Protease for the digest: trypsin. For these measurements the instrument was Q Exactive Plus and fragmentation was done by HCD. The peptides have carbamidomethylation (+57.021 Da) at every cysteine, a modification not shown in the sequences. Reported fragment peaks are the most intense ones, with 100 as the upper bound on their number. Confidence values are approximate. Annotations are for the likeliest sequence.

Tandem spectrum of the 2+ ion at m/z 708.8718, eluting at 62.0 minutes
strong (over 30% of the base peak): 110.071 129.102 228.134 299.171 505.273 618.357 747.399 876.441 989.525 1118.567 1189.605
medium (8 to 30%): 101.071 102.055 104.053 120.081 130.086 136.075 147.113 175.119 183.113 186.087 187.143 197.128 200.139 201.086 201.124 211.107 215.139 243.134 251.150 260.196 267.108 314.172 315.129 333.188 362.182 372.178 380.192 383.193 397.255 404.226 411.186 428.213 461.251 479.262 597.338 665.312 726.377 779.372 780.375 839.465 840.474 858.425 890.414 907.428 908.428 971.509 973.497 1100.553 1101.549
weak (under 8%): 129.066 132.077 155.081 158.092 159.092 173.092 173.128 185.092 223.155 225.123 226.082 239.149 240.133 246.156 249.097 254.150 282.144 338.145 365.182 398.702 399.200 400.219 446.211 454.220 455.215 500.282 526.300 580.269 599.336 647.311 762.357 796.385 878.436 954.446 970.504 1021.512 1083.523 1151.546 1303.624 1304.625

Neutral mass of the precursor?
By the relation M = (m/z − 1.00728) × 2, M is 1415.729 Da.

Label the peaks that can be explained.
175.12,y1
246.16,y2
333.19,y3
404.23,y4
505.27,y5
618.36,y6
747.40,y7
876.44,y8
989.53,y9
1118.57,y10
1189.61,y11
228.13,b2
299.17,b3
428.21,b4
158.09,y1-NH3
858.43,y8-H2O
971.51,y9-H2O
1100.55,y10-H2O
1101.55,y10-NH3
211.11,b2-NH3
282.14,b3-NH3
411.19,b4-NH3
200.14,a2
400.22,a4
155.08,int TA-H2O
173.09,int TA
186.09,int NA
187.14,int LT-CO
197.13,int LT-H2O
201.09,int AE
215.14,int LT
225.12,int EI-H2O
243.13,int EI
314.17,int AEI
315.13,int NAE
372.18,int EIE
102.06,imm E

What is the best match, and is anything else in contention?
LNAEIEELTASAR (confidence 99%)

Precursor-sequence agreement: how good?
We calculate m/z 708.8701, so the error is +2.4 ppm.